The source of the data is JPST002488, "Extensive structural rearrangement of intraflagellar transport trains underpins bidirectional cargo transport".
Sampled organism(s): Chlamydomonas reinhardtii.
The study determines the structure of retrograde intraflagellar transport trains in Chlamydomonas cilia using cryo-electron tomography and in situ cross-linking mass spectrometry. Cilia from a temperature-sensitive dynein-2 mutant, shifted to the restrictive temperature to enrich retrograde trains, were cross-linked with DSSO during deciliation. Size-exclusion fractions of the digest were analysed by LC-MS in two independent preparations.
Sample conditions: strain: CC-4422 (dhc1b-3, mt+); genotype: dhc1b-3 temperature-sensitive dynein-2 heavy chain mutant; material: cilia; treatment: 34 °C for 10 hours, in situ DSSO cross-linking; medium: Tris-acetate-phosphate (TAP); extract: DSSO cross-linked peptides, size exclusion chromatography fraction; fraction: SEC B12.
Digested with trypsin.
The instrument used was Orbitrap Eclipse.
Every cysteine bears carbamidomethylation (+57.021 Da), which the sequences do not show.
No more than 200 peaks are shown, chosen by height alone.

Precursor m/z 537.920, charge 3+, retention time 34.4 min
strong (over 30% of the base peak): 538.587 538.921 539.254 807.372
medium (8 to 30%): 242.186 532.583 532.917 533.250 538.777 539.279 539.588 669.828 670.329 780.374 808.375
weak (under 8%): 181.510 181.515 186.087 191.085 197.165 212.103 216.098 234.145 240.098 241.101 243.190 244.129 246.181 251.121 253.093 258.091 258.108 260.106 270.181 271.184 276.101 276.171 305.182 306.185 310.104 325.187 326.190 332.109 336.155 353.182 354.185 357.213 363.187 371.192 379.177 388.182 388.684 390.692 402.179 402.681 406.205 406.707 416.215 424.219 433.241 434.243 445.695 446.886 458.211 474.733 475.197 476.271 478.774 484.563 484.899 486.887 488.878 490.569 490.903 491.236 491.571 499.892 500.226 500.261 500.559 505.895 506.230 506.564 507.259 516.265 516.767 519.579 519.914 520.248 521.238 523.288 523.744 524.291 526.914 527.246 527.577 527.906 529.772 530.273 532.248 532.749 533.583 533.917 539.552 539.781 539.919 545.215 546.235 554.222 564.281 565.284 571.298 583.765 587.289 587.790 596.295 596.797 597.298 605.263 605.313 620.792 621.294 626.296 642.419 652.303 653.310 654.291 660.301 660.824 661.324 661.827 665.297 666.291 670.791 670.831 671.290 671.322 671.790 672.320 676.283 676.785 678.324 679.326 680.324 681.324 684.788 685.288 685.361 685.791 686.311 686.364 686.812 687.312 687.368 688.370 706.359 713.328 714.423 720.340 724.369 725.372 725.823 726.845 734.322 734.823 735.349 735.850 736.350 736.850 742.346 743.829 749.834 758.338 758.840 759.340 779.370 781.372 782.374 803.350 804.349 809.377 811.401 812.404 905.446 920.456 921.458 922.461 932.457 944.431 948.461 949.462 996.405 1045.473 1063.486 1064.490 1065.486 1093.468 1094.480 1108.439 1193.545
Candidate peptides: {"EQLANNYTNMQASK": 0.90}
PTMs: none; Calculated monoisotopic mass: 1610.7359 Da; Matched intensity: 6%; Protein: Uncharacterized protein (CHLRE_08g367550v5, A0A2K3DGZ5); Protein positions: 99-112; Neutral mass: 1610.738 Da; Order not shown by the fragments: E1-Q2, A4-Y7, S13-K14
Matched peaks:
779.37  y7
240.10  b2-H2O
353.18  b3-H2O
678.32  y6
679.33  y6 isotope
680.32  y6 2nd isotope
305.18  y3
258.11  b2
234.15  y2
354.19  b3-H2O isotope
433.24  y4
681.32  y6 3rd isotope
532.25  parent-NH3+++
424.22  b4-H2O
241.10  b2-H2O isotope
306.19  y3 isotope
564.28  y5
652.30  b6-H2O
371.19  b3
434.24  y4 isotope
416.22  y4-NH3